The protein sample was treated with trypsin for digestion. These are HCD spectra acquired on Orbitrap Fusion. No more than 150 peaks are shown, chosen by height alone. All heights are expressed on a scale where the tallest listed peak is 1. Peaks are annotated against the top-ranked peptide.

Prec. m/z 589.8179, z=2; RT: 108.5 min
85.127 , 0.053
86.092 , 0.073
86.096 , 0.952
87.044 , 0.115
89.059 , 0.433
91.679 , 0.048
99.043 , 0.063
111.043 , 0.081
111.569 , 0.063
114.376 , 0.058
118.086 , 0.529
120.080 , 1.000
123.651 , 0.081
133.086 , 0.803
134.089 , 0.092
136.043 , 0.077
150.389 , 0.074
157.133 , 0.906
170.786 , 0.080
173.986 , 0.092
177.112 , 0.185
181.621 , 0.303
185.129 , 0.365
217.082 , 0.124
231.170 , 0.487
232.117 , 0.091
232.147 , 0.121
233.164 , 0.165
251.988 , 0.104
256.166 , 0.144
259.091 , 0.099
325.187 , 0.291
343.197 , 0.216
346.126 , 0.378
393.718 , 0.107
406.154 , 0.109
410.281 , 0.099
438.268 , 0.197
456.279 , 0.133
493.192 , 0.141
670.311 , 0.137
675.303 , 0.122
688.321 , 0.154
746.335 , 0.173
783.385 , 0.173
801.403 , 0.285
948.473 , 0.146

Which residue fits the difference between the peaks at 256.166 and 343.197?
Gap 87.031: serine (S), residue mass 87.032.

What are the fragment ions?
{"118.086": "y(1) +V", "231.170": "y(2) +L", "185.129": "b(2) +AI", "256.166": "b(3) +A", "343.197": "b(4) +S", "456.279": "b(5) +I", "801.403": "b(8) +SEE", "948.473": "b(9) +F", "325.187": "b(4)-H2O", "438.268": "b(5)-H2O", "783.385": "b(8)-H2O", "157.133": "a(2)", "217.082": "int(SE)", "259.091": "int(EE)", "346.126": "int(SEE)", "493.192": "int(SEEF)", "86.096": "immonium L/I", "120.080": "immonium F"}

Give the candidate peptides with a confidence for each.
AIASISEEFLV (99%)

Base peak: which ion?
The ion at m/z 120.080 is immonium F, corresponding to the immonium ion of phenylalanine.

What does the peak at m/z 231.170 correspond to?
The signal at m/z 231.170 is annotated y(2): the last 2 residues (LV), charge 1+.

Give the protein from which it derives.
GDSL esterase/lipase At5g45950 (At5g45950, Q9FJ41), residues 347 to 357; it is shared, with other genes numbering 3.